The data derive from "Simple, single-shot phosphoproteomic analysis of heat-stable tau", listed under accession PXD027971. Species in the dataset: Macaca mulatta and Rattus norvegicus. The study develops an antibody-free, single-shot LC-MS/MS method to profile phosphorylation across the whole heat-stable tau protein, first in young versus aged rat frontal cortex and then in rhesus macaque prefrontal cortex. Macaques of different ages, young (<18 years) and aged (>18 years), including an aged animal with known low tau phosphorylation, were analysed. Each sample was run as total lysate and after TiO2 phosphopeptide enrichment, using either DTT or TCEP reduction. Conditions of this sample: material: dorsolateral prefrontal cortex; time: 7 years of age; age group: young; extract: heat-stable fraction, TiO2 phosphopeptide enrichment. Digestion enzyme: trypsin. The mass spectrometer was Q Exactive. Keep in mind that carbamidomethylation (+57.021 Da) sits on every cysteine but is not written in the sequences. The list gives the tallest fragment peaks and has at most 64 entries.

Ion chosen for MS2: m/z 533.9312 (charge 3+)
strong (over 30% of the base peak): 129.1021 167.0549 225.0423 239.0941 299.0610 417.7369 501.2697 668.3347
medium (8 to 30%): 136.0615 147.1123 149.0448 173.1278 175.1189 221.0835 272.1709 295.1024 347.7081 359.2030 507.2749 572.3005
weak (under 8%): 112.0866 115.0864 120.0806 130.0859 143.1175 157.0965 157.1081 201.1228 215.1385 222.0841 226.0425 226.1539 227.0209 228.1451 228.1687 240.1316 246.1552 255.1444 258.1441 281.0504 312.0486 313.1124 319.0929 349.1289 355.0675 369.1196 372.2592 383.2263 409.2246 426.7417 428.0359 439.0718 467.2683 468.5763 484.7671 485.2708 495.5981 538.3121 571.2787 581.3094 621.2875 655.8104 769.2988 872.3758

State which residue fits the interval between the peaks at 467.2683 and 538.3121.
With a residue mass of 71.0371, alanine (A) matches the gap of 71.0438.

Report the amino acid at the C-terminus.
R, arginine.

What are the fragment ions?
| m/z | ion |
|---|---|
| 175.1189 | y1 |
| 272.1709 | y2 |
| 359.2030 | y3 |
| 571.2787 | y5 |
| 668.3347 | y6 |
| 228.1451 | b2 |
| 467.2683 | b5 |
| 538.3121 | b6 |
| 347.7081 | b7++ |
| 383.2263 | b8++ |
| 621.2875 | b12++ |
| 157.1081 | y1-H2O |
| 255.1444 | y2-NH3 |
| 417.7369 | b9-H3PO4++ |
| 572.3005 | b12-H3PO4++ |
| 501.2697 | parent-H3PO4+++ |
| 240.1316 | internal APA |
| 112.0866 | Imm-R-NH3 |

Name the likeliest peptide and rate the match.
RAPAAARAS[Phospho]PPDSPR
Reliability: 99%

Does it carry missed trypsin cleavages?
Cleavage did not occur after R1 and R7; the total is 2.

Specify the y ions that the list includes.
y1, y2, y3, y5 and y6.

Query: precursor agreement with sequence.
We calculate m/z 533.9299, so the error is +2.4 ppm.